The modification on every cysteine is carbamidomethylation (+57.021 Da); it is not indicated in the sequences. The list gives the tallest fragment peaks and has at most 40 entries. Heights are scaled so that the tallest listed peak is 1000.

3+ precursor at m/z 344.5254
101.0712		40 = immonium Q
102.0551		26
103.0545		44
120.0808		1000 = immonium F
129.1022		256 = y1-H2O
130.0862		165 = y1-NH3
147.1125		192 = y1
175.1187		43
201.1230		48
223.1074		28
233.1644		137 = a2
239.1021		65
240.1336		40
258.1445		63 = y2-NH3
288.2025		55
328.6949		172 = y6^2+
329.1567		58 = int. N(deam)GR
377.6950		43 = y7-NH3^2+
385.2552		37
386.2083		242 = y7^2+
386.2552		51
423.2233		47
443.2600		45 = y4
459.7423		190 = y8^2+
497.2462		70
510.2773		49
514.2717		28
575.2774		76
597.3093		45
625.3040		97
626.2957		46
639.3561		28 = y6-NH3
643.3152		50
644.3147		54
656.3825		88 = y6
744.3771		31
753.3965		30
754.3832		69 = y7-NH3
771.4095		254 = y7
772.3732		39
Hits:
#1 IFN(deam)GRPAQK 99%
Formula: C46H74N14O13; Theoretical neutral mass: 1030.5560 Da; Intensity explained: 73%; Backbone bonds with an ion: 5 of 8; Species: Homo sapiens; Residues the ladder does not order: G4-R5, P6-Q8

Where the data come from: The sample was sourced from Homo sapiens. Sample conditions: extract: depleted plasma, basic reversed-phase peptide fraction; fraction: 8. Protease for the digest: trypsin. The technique used to fragment the peptides was HCD.